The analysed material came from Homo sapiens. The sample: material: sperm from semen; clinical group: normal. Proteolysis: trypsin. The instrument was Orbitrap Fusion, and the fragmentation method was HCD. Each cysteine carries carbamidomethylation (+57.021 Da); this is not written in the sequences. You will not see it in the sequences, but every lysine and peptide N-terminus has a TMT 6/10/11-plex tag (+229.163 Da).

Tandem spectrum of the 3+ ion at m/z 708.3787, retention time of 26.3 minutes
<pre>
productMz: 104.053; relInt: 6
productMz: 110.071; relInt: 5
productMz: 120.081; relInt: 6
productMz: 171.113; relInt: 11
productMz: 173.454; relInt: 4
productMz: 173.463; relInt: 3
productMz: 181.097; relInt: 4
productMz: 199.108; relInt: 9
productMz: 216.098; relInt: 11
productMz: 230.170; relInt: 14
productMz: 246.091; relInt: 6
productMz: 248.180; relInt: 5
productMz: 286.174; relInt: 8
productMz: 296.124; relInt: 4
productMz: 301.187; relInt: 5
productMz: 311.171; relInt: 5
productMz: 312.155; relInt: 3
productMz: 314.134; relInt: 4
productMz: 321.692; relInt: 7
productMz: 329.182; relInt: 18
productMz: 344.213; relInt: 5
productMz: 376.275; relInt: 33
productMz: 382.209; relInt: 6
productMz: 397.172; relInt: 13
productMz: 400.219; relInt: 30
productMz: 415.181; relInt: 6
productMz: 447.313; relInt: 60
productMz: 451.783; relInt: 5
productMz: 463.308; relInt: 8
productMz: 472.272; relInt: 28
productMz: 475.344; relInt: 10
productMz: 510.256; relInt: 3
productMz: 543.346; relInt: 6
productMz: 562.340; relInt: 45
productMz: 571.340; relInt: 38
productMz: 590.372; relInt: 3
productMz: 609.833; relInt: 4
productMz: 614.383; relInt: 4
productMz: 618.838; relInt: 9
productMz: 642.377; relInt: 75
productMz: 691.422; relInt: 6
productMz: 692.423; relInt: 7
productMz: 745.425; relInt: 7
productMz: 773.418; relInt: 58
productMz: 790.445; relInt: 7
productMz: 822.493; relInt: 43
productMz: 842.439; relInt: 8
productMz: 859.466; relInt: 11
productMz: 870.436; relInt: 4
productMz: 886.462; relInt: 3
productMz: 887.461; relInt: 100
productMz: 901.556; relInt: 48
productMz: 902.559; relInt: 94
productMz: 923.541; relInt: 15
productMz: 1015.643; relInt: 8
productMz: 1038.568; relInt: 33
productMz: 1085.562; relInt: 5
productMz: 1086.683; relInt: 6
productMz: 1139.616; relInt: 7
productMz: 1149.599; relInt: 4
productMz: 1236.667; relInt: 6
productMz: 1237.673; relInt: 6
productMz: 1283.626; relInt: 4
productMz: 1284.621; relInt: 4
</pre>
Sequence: NQVAMNPTN(+0.98)TIFDAK - 0.99
Molecular formula: C87[13C]8H153N21[15N]2O29S | Calculated monoisotopic mass: 2122.1134 Da | Precursor error: +0.4 ppm | Protein: Heat shock-related 70 kDa protein 2 (HSPA2, P54652) | Position in protein: 58-72 | Species: Homo sapiens
Ion assignments:
ion	m/z
b6	887.461
b4	642.377
y2	447.313
b5	773.418
y3	562.340
y5	822.493
b3	571.340
y7	1038.568
y1	376.275
b2	472.272
y6	923.541
tag ion	230.170
a6	859.466
internal-VA	171.113
y9^2+	618.838
internal-PT	199.108
a5	745.425
y8	1139.616
a3	543.346
Imm-F	120.081
Imm-M	104.053
internal-PTN(+0.98)T	415.181
y9 13C	1237.673
internal-MN	246.091
y9	1236.667
b8	1085.562
b1	344.213
internal-PTN(+0.98)	314.134
internal-PT-H2O	181.097
b10-H2O 13C	1284.621
b10-H2O	1283.626
a4	614.383
b6-NH3	870.436
internal-PTN(+0.98)-H2O	296.124
y9-H2O^2+	609.833